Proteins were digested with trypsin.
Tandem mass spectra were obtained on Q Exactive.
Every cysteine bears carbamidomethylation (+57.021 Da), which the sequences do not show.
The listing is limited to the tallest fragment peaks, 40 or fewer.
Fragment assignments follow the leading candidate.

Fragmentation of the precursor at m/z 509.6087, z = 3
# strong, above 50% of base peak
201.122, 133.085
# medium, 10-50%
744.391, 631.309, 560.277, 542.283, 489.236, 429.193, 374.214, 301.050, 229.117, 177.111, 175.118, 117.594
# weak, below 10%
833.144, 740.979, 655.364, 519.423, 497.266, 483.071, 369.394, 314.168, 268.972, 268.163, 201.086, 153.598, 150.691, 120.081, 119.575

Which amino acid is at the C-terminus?
Arginine, i.e. R.

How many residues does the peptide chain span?
The peptide has 14 residues.

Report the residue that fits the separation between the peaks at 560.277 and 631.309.
Taking the difference yields 71.032, in agreement with alanine (A), residue mass 71.037.

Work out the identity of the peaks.
175.118 -> y1, 201.086 -> internal EA, 201.122 -> a2, 229.117 -> b2, 314.168 -> internal LEA, 374.214 -> y3, 429.193 -> b4, 489.236 -> y4, 542.283 -> b5, 560.277 -> y5, 631.309 -> y6, 655.364 -> b6, 744.391 -> y7

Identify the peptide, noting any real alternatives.
DLEALLQLAADAQR
Est. probability: 99%